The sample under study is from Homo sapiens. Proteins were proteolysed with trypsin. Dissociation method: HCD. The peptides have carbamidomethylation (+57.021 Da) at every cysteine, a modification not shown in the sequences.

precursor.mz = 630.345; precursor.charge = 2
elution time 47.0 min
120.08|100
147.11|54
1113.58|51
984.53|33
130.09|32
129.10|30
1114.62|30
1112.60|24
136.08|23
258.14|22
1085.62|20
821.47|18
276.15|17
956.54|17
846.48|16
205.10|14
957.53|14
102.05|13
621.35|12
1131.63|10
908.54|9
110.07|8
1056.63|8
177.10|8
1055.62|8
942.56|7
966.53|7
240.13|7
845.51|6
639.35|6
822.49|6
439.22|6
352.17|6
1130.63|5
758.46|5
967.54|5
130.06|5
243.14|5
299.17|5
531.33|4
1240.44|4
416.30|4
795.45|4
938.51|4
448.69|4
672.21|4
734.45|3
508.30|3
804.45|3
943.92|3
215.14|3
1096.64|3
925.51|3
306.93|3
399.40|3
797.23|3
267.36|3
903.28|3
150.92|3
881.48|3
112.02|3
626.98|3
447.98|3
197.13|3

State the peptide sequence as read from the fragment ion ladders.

The precursor has m/z 630.345 and charge 2+, which gives a neutral mass of 1258.675 Da.

The y-ion series, read from the C-terminus, with a start of 19.018 (water plus a proton):
y1 147.11: +128.09 = K
y2 276.15: +129.04 = E
y3 439.22: +163.07 = Y
y 1112.60: +673.38 = a gap, left open
Taking the last y ion from MH+ leaves 147.08 = F

With a proton (1.007) as the starting point, the b ladder from the N-terminus reads:
b2 205.10: +204.09 = a mass that would fit F + G
b3 352.17: +147.07 = F
b5 621.35: +269.18 = a mass that would fit L/I + R
b7 821.47: +200.12 = a mass that would fit L/I + S, or T + V
b8 984.53: +163.06 = Y
b9 1113.58: +129.05 = E
MH+ less water exceeds the last b ion by 128.09, corresponding to K

Across the two ladders, b 205.10 to the complement of y 1112.60: 57.01 = G

What the steps support is FGF(269.18 Da)(200.12 Da)YEK; they leave the rest open.

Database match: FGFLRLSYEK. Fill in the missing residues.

269.18 Da is LR, whose residues add up to 269.185.
200.12 Da is LS, whose residues add up to 200.116.
The peptide's calculated mass is 1258.671 Da.

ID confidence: confident
Fragment matches: imm. E = 102.05, imm. F = 120.08, y1-18 = 129.10, y1-17 = 130.09, imm. Y = 136.08, y1 = 147.11, a2 = 177.10, b2 = 205.10, y2-18 = 258.14, y2 = 276.15, b3 = 352.17, y3 = 439.22, b5 = 621.35, b7-17 = 804.45, b7 = 821.47, a8 = 956.54, b8-18 = 966.53, b8 = 984.53, y9 = 1112.60, b9 = 1113.58